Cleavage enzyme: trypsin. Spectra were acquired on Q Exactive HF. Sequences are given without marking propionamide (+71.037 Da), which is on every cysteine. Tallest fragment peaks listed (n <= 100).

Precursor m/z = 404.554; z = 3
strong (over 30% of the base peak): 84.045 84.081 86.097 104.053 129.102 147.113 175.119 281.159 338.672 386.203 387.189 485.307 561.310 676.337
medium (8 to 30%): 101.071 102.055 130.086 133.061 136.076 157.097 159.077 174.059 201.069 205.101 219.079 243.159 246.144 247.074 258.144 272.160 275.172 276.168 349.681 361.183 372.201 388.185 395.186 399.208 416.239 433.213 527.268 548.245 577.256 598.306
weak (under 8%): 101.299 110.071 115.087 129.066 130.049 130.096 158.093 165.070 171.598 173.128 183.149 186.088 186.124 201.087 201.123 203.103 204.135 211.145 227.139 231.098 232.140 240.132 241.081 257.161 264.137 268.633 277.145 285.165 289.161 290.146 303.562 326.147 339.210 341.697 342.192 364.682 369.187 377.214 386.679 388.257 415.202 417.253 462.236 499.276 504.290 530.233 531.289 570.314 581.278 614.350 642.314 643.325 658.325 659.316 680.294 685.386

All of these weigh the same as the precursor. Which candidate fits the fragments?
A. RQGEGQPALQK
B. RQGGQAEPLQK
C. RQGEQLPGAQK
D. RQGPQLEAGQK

B: RQGGQAEPLQK. Matched ions (b and y): 6 for A, 14 for B, 5 for C and 5 for D.

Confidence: 0.99
Peaks accounted for: 147.113 y1, 275.172 y2, 388.257 y3, 485.307 y4, 243.159 y4 2+, 614.350 y5, 685.386 y6, 285.165 b2, 342.192 b3, 171.598 b3 2+, 399.208 b4, 527.268 b5, 264.137 b5 2+, 598.306 b6, 129.102 y1-H2O, 130.086 y1-NH3, 257.161 y2-H2O, 258.144 y2-NH3, 581.278 b6-NH3, 499.276 a5, 570.314 a6, 84.045 immonium E-H2O, 84.081 immonium K-NH3, 86.097 immonium L/I, 101.071 immonium Q, 102.055 immonium E